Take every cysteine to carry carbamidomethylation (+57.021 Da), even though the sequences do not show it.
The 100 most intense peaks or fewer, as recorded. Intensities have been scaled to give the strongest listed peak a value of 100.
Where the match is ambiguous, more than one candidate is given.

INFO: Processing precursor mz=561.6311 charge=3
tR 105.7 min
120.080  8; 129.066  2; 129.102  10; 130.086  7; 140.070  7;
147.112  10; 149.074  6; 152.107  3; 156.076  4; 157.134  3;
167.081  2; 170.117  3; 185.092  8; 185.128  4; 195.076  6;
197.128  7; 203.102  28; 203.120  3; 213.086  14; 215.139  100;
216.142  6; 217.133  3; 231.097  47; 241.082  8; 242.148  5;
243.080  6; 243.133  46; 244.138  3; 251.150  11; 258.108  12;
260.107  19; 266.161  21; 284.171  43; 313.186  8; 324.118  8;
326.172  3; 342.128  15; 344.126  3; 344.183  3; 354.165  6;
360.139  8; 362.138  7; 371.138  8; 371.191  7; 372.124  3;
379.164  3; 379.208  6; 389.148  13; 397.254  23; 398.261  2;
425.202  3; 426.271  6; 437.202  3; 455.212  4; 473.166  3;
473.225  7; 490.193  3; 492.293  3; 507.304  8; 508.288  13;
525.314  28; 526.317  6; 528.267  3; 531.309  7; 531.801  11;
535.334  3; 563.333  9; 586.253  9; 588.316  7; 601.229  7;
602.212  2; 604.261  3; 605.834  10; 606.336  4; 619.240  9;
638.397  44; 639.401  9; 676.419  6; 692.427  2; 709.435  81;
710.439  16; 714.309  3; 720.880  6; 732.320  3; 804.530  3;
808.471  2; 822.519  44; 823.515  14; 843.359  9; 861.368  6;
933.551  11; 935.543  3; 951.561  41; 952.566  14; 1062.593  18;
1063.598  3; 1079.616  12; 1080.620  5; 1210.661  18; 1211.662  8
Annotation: 147.112 -> y1, 284.171 -> y2, 397.254 -> y3, 525.314 -> y4, 638.397 -> y5, 709.435 -> y6, 822.519 -> y7, 951.561 -> y8, 1079.616 -> y9, 1210.661 -> y10, 605.834 -> y10++, 720.880 -> y12++, 243.133 -> b2, 344.183 -> b3, 473.225 -> b4, 604.261 -> b5, 732.320 -> b6, 861.368 -> b7, 129.102 -> y1-H2O, 130.086 -> y1-NH3, 266.161 -> y2-H2O, 507.304 -> y4-H2O, 508.288 -> y4-NH3, 933.551 -> y8-H2O, 1062.593 -> y9-NH3, 531.309 -> y9-H2O++, 531.801 -> y9-NH3++, 326.172 -> b3-H2O, 455.212 -> b4-H2O, 586.253 -> b5-H2O, 714.309 -> b6-H2O, 843.359 -> b7-H2O, 215.139 -> a2, 157.134 -> int. LA-CO, 185.128 -> int. LA, 203.102 -> int. ET-CO, 213.086 -> int. ET-H2O, 231.097 -> int. ET, 242.148 -> int. IQ, 251.150 -> int. LH, 258.108 -> int. QE, 260.107 -> int. MQ, 313.186 -> int. AIQ, 342.128 -> int. ETE-H2O, 344.126 -> int. TEM-H2O, 360.139 -> int. ETE, 362.138 -> int. TEM, 371.138 -> int. EMQ-H2O, 371.191 -> int. QEL, 379.208 -> int. QLH, 389.148 -> int. EMQ, 426.271 -> int. LAIQ, 490.193 -> int. TEMQ, 492.293 -> int. IQLH, 216.142 -> a2 isotope, 244.138 -> b2 isotope, 398.261 -> y3 isotope, 526.317 -> y4 isotope, 606.336 -> y10++ isotope, 639.401 -> y5 isotope, 710.439 -> y6 isotope, 823.515 -> y7 isotope, 952.566 -> y8 isotope, 1063.598 -> y9-NH3 isotope, 1080.620 -> y9 isotope, 1211.662 -> y10 isotope
Likeliest peptide: LETEMQELAIQLHK
Posterior probability: 0.99
Could also be: -
Molecular formula: C73H123N19O24S
Mass error: +0.3 ppm
Explained intensity: 86%
Cleavages seen: 12 of 13
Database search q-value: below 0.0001
Measured neutral mass: 1681.871 Da
Stretches of unproven order: L1-E2

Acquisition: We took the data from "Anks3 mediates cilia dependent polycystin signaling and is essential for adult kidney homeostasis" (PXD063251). Organism of origin: Mus musculus. Sample conditions: strain: Pkd1 flox/flox; Pax8rtTA; TetOCre; material: primary kidney cell culture; extract: anti-Anks3 immunoprecipitate, 75 kDa gel band. Protease for the digest: trypsin. The mass spectrometer was Q Exactive Plus.